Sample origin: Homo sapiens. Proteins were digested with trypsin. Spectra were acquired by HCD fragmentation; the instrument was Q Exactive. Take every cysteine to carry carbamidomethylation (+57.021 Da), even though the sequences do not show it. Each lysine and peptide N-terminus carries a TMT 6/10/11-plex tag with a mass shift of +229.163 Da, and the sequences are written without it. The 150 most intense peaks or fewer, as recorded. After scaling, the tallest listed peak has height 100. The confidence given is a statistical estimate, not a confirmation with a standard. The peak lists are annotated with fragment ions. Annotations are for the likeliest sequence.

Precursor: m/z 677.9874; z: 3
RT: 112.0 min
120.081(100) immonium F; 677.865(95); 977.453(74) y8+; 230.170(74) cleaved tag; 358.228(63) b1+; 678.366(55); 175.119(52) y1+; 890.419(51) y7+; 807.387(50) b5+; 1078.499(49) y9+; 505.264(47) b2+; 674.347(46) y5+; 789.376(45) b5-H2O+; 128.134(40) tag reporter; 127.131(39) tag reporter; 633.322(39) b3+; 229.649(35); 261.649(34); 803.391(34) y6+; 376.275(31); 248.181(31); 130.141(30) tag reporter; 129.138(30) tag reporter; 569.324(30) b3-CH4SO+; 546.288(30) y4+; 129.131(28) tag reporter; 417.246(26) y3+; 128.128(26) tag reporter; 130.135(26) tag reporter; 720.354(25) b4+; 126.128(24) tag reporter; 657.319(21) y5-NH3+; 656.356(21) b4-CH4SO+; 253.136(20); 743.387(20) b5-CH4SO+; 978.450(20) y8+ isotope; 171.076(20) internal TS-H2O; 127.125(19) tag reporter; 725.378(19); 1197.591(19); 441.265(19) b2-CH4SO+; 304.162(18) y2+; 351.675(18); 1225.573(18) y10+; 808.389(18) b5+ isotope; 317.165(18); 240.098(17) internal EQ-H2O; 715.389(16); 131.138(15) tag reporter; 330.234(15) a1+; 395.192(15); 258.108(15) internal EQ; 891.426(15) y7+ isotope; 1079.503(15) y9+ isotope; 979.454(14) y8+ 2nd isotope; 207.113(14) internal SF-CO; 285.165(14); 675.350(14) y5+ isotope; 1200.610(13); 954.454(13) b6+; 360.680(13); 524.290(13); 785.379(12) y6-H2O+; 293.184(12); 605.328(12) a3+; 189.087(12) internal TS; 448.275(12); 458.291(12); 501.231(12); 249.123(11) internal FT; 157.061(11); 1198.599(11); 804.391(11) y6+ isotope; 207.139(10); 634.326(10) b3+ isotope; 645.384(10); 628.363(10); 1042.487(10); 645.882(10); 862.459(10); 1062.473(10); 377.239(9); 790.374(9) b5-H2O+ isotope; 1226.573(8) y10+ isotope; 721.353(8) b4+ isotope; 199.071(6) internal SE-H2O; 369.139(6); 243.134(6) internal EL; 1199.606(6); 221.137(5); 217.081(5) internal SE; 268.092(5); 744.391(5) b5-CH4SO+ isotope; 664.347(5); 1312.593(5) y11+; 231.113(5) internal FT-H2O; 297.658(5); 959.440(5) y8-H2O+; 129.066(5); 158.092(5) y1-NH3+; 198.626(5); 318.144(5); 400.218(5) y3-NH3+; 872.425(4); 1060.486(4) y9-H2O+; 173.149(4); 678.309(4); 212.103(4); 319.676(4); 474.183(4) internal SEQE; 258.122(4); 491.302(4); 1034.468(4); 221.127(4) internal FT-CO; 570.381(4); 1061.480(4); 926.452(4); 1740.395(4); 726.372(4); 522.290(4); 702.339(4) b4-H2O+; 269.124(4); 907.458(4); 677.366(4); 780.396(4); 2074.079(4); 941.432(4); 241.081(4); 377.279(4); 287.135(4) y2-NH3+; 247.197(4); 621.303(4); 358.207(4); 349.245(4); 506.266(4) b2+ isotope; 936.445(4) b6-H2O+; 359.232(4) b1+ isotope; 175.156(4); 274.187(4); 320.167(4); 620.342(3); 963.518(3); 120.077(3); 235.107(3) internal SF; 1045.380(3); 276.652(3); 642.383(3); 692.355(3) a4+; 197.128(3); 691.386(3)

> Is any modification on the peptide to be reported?
Yes, the peptide is modified: oxidation on M2.

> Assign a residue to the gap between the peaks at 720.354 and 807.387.
gap=87.033; residue=serine (S); residue mass=87.032

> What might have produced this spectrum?
QM(ox)QSSFTSSEQELER 0.99

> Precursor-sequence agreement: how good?
We calculate m/z 677.9879, so the error is -0.7 ppm.

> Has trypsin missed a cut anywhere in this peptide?
None.

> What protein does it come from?
Kinectin (KTN1, Q86UP2), residues 1177 to 1191.

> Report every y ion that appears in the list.
y1, y2, y3, y4, y5, y6, y7, y8, y9, y10 and y11.